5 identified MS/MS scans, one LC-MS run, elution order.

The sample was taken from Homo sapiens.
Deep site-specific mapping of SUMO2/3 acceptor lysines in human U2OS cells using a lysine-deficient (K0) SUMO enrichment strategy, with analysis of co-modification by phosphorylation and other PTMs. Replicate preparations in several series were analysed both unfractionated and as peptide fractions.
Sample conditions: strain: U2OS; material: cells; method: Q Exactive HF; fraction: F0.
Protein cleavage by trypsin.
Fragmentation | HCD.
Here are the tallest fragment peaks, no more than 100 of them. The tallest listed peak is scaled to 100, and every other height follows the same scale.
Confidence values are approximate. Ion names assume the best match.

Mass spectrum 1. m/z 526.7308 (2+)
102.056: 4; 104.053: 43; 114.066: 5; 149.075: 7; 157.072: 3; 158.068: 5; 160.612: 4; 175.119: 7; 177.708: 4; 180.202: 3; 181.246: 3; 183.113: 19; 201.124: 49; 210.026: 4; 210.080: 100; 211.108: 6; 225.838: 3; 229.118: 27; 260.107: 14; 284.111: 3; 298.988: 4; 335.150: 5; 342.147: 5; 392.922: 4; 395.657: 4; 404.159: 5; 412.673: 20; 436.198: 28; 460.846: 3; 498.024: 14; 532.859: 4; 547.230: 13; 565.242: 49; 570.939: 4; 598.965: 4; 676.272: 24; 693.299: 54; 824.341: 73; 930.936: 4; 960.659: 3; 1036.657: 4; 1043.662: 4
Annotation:
y(1) 175.119
y(2) 335.150
y(3) 436.198
y(4) 565.242
y(5) 693.299
y(6) 824.341
y(6)^2+ 412.673
b(2) 229.118
y(4)-H2O 547.230
y(5)-NH3 676.272
y(6)-NH3^2+ 404.159
b(2)-H2O 211.108
b(3)-H2O 342.147
a(1) 102.056
a(2) 201.124
internal MQ 260.107
immonium M 104.053
Potential peptides:
* EVMQETC(cam)R, 0.99
Mass error: +4.2 ppm
Bond coverage: 6 of 7

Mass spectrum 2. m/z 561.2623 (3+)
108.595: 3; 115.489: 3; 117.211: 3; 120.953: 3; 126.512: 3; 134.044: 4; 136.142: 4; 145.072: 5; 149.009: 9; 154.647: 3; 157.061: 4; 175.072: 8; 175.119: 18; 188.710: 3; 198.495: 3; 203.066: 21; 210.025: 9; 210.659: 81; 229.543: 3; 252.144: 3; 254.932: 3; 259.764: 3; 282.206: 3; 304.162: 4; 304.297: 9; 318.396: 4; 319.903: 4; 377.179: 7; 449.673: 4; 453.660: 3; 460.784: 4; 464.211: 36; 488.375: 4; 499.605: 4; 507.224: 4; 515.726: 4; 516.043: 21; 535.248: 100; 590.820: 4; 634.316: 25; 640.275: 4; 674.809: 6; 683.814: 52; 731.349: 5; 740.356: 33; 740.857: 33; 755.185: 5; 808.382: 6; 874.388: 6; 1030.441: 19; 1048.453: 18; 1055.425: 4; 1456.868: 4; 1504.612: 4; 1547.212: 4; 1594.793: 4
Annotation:
y(1) 175.119
y(3) 377.179
y(4) 464.211
y(5) 535.248
y(6) 634.316
y(8) 808.382
y(13)^2+ 683.814
y(14)^2+ 740.356
b(2) 203.066
b(8) 874.388
b(10) 1048.453
y(13)-H2O^2+ 674.809
y(14)-H2O^2+ 731.349
b(10)-H2O 1030.441
b(10)-H2O^2+ 515.726
a(2) 175.072
y(14)^2+ iso1 740.857
Potential peptides:
* SDLGTREDSSVASSDR, 0.99
Mass error: +5.9 ppm
Bond coverage: 8 of 15

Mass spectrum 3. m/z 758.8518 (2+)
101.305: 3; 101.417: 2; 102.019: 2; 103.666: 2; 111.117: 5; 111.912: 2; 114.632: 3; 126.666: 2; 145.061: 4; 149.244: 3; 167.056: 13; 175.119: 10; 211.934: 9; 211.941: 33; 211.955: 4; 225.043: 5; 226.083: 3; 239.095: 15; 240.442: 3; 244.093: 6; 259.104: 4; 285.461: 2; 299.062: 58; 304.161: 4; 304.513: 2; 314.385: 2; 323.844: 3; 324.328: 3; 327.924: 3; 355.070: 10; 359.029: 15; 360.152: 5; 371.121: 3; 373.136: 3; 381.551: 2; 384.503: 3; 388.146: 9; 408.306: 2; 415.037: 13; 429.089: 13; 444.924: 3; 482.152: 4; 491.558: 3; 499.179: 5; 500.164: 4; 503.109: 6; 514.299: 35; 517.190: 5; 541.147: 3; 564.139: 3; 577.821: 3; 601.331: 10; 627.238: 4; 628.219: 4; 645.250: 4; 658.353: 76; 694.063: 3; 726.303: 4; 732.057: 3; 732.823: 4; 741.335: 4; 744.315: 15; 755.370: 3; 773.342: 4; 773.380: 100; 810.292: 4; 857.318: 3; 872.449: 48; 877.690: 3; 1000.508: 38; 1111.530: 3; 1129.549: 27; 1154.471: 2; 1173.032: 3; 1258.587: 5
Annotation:
y(1) 175.119
y(2) 304.161
y(4) 514.299
y(5) 601.331
y(6) 658.353
y(7) 773.380
y(8) 872.449
y(9) 1000.508
y(10) 1129.549
y(11) 1258.587
b(2) 145.061
b(3) 259.104
b(4) 388.146
b(5) 517.190
b(6) 645.250
b(7) 744.315
y(7)-H2O 755.370
y(10)-H2O 1111.530
b(4)-NH3 371.121
b(5)-H2O 499.179
b(5)-NH3 500.164
b(6)-H2O 627.238
b(6)-NH3 628.219
b(7)-H2O 726.303
a(4) 360.152
internal NE-H2O 226.083
internal NE 244.093
internal NEE 373.136
Potential peptides:
* GSNEEQVN(deam)GSPLER, 0.99
Mass error: +5.9 ppm
Bond coverage: 11 of 13

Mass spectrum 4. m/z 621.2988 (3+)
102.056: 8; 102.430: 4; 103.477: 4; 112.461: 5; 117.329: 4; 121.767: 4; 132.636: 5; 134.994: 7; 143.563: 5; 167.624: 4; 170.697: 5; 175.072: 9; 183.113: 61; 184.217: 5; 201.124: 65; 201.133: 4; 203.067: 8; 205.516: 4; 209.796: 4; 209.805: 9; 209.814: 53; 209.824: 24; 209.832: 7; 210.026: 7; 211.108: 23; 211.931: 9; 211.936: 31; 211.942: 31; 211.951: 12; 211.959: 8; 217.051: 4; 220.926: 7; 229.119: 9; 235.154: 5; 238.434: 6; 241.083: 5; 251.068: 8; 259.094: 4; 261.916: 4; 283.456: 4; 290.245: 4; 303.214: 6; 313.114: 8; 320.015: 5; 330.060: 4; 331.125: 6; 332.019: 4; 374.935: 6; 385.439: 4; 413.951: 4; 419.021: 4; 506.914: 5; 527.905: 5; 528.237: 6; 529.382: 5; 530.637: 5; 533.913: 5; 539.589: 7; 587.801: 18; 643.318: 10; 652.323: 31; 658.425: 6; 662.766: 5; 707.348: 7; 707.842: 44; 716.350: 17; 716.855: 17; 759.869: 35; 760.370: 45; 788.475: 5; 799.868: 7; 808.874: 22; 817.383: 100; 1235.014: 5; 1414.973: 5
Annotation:
y(2) 303.214
y(4) 529.382
y(5) 658.425
y(9)^2+ 587.801
y(10)^2+ 652.323
y(11)^2+ 716.350
y(12)^2+ 759.869
y(12)^3+ 506.914
y(13)^2+ 817.383
b(2) 229.119
y(10)-H2O^2+ 643.318
y(11)-H2O^2+ 707.348
y(11)-NH3^2+ 707.842
y(13)-NH3^2+ 808.874
b(2)-H2O 211.108
a(1) 102.056
a(2) 201.124
internal N(deam)S-CO 175.072
internal N(deam)S 203.067
internal EE-H2O 241.083
internal EE 259.094
internal N(deam)SQ-H2O 313.114
internal N(deam)SQ 331.125
y(11)^2+ iso1 716.855
y(12)^2+ iso1 760.370
Potential peptides:
* EVN(deam)SQEEEEEELLRK, 0.90
Mass error: +8.4 ppm
Bond coverage: 8 of 14

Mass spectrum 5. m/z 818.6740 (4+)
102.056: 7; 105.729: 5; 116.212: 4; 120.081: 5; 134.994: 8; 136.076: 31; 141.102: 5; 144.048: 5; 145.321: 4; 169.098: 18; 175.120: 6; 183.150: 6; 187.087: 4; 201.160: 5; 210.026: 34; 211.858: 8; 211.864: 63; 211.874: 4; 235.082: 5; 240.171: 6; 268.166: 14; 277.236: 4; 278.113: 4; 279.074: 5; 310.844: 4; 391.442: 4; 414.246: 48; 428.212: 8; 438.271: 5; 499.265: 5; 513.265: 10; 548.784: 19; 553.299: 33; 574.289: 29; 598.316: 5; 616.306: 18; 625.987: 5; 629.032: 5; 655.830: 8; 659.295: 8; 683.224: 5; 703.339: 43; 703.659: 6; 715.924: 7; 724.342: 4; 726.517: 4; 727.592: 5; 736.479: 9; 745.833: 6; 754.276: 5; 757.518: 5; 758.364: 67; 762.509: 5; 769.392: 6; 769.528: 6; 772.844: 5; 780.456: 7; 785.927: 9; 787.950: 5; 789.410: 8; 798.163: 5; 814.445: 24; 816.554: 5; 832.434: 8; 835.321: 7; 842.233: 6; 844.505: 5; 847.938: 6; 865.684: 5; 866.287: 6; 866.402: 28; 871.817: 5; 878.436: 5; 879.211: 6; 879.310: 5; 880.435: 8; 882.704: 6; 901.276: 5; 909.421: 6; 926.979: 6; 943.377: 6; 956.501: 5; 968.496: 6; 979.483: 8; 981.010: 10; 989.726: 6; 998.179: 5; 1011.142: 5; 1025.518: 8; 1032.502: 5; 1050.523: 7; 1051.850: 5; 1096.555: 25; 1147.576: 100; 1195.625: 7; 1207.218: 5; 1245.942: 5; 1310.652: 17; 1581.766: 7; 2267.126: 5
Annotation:
y(1) 175.120
y(4) 414.246
y(6) 616.306
y(7) 703.339
y(8) 866.402
y(9) 979.483
y(10) 1050.523
y(11) 1147.576
y(11)^2+ 574.289
y(19)^2+ 981.010
b(5) 659.295
b(6) 758.364
b(7)^2+ 428.212
b(8) 968.496
b(9) 1025.518
b(9)^2+ 513.265
b(10) 1096.555
b(10)^2+ 548.784
b(11) 1195.625
b(11)^2+ 598.316
b(12) 1310.652
b(12)^2+ 655.830
b(15)^2+ 789.410
b(2)-NH3 235.082
internal PA-CO 141.102
internal PA 169.098
internal PLG 268.166
internal YN 278.113
internal PLGAV 438.271
internal PLGAVD 553.299
immonium F 120.081
immonium Y 136.076
Potential peptides:
* NHPFYVPLGAVDPGLLGYNVPALYSSDPAAR via the M+1 peak, 0.85
Bond coverage: 17 of 30